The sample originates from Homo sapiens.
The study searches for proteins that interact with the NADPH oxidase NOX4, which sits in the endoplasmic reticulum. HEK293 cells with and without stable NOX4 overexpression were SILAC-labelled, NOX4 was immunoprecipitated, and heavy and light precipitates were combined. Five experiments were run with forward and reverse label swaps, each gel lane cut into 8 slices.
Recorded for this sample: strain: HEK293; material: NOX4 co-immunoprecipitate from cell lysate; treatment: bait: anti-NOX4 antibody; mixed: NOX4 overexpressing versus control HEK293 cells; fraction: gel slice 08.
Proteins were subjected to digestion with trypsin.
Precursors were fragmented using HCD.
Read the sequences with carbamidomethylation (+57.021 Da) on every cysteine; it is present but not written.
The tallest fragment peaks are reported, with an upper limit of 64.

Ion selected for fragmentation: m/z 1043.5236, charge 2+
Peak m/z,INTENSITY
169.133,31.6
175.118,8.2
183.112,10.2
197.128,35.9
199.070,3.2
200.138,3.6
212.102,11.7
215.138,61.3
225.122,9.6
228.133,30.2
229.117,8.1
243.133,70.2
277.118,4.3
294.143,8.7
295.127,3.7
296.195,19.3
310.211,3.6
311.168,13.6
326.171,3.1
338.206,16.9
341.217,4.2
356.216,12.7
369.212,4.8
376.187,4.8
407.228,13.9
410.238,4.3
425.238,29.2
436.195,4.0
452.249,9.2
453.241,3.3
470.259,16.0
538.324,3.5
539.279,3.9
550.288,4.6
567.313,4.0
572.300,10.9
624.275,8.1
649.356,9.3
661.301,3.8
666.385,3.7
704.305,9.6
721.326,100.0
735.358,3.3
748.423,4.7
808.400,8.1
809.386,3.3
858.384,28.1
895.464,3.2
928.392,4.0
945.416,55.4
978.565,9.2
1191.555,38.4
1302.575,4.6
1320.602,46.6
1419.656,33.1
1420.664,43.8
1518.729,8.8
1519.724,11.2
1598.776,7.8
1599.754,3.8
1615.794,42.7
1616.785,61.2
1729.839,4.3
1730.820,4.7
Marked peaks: 175.118 -> y1 +R; 436.195 -> y3 +TC; 624.275 -> y5 +ST; 721.326 -> y6 +P; 858.384 -> y7 +H; 945.416 -> y8 +S; 1191.555 -> y10 +FV; 1320.602 -> y11 +E; 1419.656 -> y12 +V; 1518.729 -> y13 +V; 1615.794 -> y14 +P; 808.400 -> y14(2+); 1729.839 -> y15 +N; 243.133 -> b2 +EL; 356.216 -> b3 +L; 470.259 -> b4 +N; 567.313 -> b5 +P; 666.385 -> b6 +V; 704.305 -> y6-NH3; 928.392 -> y8-NH3; 1302.575 -> y11-H2O; 225.122 -> b2-H2O; 338.206 -> b3-H2O; 452.249 -> b4-H2O; 550.288 -> b5-NH3; 649.356 -> b6-NH3; 748.423 -> b7-NH3; 215.138 -> a2; 169.133 -> int(PV-CO); 197.128 -> int(PV); 200.138 -> int(LN-CO); 212.102 -> int(NP); 228.133 -> int(LN); 229.117 -> int(VE); 277.118 -> int(EF); 296.195 -> int(PVV); 311.168 -> int(NPV); 341.217 -> int(LLN); 376.187 -> int(VEF); 410.238 -> int(NPVV); 425.238 -> int(PVVE); 1420.664 -> y12 13C; 1519.724 -> y13 13C; 1616.785 -> y14 13C
Best hit: ELLNPVVEFVSHPSTTCR selected as M+1 (fairly high)
Molecular formula: C91H145N25O29S
Monoisotopic mass: 2084.0361 Da
Matched intensity: 89%
Bonds covered: 13 of 17
Protein match: DNA-dependent protein kinase catalytic subunit (PRKDC, P78527)
Location: 2453-2470
Protein's organism: Homo sapiens
Residues the ladder does not order: E1-L2, F9-V10, S14-T15, T16-C17